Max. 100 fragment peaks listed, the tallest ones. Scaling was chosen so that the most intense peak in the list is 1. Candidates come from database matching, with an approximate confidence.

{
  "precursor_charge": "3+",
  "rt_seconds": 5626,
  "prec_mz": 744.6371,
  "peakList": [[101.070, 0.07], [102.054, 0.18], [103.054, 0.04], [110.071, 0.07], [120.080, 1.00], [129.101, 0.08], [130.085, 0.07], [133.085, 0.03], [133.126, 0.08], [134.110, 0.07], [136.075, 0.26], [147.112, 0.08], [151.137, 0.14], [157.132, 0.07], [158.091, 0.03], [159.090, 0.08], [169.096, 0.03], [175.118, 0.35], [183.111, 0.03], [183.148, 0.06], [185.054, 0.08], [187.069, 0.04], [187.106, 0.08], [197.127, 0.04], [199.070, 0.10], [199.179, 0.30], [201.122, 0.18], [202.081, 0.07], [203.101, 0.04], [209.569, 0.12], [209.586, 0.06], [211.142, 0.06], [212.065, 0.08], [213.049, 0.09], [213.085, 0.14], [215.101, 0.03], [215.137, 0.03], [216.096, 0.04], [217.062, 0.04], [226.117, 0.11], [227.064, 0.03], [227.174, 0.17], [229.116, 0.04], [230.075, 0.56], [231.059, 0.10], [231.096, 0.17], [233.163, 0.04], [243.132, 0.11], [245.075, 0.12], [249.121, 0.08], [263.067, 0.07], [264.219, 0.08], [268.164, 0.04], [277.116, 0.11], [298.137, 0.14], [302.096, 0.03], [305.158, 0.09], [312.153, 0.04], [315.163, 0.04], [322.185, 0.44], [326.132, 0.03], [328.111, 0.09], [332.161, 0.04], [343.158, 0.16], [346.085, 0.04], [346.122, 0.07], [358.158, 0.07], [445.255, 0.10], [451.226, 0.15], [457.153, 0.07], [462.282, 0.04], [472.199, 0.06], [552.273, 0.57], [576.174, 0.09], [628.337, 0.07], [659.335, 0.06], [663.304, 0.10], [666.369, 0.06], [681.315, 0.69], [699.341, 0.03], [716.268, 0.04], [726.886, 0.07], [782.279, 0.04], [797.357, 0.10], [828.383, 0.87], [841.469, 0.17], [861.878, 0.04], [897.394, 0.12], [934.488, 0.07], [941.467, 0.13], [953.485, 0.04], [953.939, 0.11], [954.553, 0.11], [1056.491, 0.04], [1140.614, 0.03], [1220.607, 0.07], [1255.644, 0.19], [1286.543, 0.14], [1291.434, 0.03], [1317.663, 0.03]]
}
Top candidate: DNLEDETEDDDLFETEFR, 0.90
Elemental formula: C93H134N22O42
Theoretical neutral mass: 2230.9026 Da
Precursor error: -5.9 ppm
Intensity explained: 62%
Species: Homo sapiens
Precursor neutral mass: 2230.889 Da
Order not fixed by the main ion series: D1-N2, D5-E6, T7-E8
Fragment matches:
y1+: 175.118
y2+: 322.185
y3+: 451.226
y3++: 226.117
y4+: 552.273
y5+: 681.315
y6+: 828.383
y7+: 941.467
y8+: 1056.491
y10+: 1286.543
b2+: 230.075
b3+: 343.158
b4+: 472.199
b6+: 716.268
b11+: 1291.434
y1-NH3+: 158.091
y2-NH3+: 305.158
y5-H2O+: 663.304
b2-H2O+: 212.065
b2-NH3+: 213.049
b3-NH3+: 326.132
a2+: 202.081
a3+: 315.163
int DL-CO: 201.122
int ET-CO: 203.101
int ET-H2O: 213.085
int LE-CO: 215.137
int ED-H2O: 227.064
int DL: 229.116
int DD: 231.059
int ET: 231.096
int LE: 243.132
int ED: 245.075
int FE-CO: 249.121
int FE: 277.116
int DET-H2O: 328.111
int DDD: 346.085
int DET: 346.122
int LED: 358.158
E immonium: 102.054
F immonium: 120.080

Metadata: Taxon: Homo sapiens. Recorded for this sample: material: T lymphocyte nuclei; silac mix: resting vs IL-2 stimulated 5 min. The sample was digested using trypsin. Acquired with HCD fragmentation.